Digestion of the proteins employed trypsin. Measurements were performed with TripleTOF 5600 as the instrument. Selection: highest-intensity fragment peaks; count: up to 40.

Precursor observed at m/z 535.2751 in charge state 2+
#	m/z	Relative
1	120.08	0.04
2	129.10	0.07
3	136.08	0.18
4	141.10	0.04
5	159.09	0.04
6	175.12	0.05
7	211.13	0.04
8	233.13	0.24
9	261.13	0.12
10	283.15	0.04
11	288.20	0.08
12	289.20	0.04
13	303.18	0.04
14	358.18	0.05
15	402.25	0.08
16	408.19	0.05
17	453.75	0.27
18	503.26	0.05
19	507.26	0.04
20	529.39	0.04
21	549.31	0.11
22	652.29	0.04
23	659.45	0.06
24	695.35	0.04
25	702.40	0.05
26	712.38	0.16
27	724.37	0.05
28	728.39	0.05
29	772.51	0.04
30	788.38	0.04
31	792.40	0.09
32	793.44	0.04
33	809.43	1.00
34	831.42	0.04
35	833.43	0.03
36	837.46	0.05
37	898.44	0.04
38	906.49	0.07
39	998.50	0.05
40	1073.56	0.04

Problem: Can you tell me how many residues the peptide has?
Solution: The peptide is 8 residues long.

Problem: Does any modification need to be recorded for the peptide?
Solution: No, there is none to report.

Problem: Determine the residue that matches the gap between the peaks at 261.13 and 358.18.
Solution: The spacing of 97.05 matches proline (P), whose residue mass is 97.05.

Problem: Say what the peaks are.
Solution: {"809.43": "y6", "453.75": "y7++", "233.13": "a2", "136.08": "imm Y", "712.38": "y5", "261.13": "b2", "549.31": "y4", "792.40": "y6-NH3", "402.25": "y3", "906.49": "y7", "175.12": "y1", "358.18": "b3", "120.08": "imm F", "507.26": "int(PYFV)", "303.18": "y2", "695.35": "y5-NH3"}

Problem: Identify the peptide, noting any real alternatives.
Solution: YPPYFVQR (very strong, 99%)

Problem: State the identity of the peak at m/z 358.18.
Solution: m/z 358.18: b3, the first 3 residues (YPP), charge 1+.

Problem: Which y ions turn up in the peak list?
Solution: y1, y2, y3, y4, y5, y6 and y7.